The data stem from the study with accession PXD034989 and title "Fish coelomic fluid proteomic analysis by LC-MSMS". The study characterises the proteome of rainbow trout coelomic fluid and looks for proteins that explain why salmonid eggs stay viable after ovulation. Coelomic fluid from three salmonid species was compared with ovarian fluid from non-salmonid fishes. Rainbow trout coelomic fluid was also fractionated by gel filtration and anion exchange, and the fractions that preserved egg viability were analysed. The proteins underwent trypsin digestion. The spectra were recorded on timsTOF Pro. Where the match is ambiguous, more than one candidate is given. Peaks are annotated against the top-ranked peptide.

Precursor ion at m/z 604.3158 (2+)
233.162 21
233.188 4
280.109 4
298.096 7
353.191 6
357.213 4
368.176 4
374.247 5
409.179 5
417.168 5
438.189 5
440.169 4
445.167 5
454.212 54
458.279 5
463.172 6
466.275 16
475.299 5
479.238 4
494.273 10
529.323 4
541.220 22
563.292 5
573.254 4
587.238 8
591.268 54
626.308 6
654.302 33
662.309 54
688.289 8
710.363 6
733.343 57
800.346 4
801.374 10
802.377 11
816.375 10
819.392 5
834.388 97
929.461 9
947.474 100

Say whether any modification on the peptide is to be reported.
Yes (carbamidomethylation on C8).

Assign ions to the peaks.
a2 233.16
internal HC[+57.0215] 298.10
internal LTAA 357.21
b3 374.25
y7-NH3++ 409.18
internal AAHC[+57.0215] 440.17
internal HC[+57.0215]F 445.17
y3 454.21
b4 475.30
y4 591.27
y5 662.31
y6 733.34
y7-H2O 816.38
y7 834.39
y8-H2O 929.46
y8 947.47

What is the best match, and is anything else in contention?
FILTAAHC[+57.0215]FK (secure, 99%)